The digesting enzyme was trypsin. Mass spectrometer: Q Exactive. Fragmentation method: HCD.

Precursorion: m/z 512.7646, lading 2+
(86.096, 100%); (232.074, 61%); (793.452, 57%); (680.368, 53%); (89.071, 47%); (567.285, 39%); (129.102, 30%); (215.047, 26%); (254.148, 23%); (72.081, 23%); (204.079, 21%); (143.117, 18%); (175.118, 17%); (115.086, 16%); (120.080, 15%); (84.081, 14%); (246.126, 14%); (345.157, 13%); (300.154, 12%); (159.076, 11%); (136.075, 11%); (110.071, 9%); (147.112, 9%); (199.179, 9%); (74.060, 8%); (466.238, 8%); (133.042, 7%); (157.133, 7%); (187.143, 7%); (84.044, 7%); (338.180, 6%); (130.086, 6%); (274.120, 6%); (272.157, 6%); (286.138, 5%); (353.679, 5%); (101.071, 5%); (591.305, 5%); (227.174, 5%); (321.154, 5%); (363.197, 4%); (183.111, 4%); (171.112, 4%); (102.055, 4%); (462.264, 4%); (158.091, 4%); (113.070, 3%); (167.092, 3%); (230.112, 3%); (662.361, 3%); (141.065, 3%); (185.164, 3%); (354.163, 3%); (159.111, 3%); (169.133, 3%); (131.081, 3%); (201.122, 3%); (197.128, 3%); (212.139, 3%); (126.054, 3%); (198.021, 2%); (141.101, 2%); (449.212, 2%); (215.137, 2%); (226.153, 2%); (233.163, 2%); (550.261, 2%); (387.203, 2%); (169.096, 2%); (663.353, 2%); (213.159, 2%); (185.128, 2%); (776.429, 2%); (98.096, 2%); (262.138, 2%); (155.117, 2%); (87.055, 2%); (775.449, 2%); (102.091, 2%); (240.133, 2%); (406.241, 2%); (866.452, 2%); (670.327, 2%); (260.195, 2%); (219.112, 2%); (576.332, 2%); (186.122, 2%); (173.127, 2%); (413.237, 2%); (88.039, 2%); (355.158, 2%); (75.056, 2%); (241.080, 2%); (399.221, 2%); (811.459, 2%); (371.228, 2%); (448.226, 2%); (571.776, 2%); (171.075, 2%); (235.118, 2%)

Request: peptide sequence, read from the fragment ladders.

A precursor at m/z 512.7646 with charge 2+ means a neutral mass of 1023.515 Da.

Reading from the C-terminal end, the y series starts at water plus a proton (19.018):
y1 175.118: +156.100 = R
y2 338.180: +163.062 = Y
y3 466.238: +128.058 = Q
y4 567.285: +101.047 = T
y5 680.368: +113.083 = L/I
y6 793.452: +113.084 = L/I
MH+ - last y ion: 231.07 = a gap that may be A + C(+57.02) (this step gives no order)

With a proton (1.007) as the starting point, the b ladder from the N-terminus reads:
b2 232.074: +231.067 = a gap that may be A + C(+57.02) (this step gives no order)
b3 345.157: +113.083 = L/I

These singly charged ions give only part of the sequence: {231.067}LLTQYR. Read L as L or I.

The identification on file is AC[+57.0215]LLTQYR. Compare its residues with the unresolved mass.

231.067 = AC[+57.0215] (calculated 231.068)
Peptide mass: 1023.517 Da (calculated).

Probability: 99%
Annotated peaks:
immonium T 74.060
immonium Q-NH3 84.044
immonium L/I 86.096
immonium Q 101.071
immonium C(cam) 133.042
immonium Y 136.075
y1-NH3 158.091
y1 175.118
int(LT-CO) 187.143
int(LT-H2O) 197.128
int(LL-CO) 199.179
a2 204.079
int(LT) 215.137
int(LL) 227.174
int(TQ) 230.112
b2 232.074
int(C[+57.0215]L-CO) 246.126
int(C[+57.0215]L) 274.120
y2-NH3 321.154
y2 338.180
b3 345.157
int(C[+57.0215]LL) 387.203
y3-H2O 448.226
y3-NH3 449.212
y3 466.238
y4-NH3 550.261
y4 567.285
y5-H2O 662.361
y5 680.368
y6-H2O 775.449
y6-NH3 776.429
y6 793.452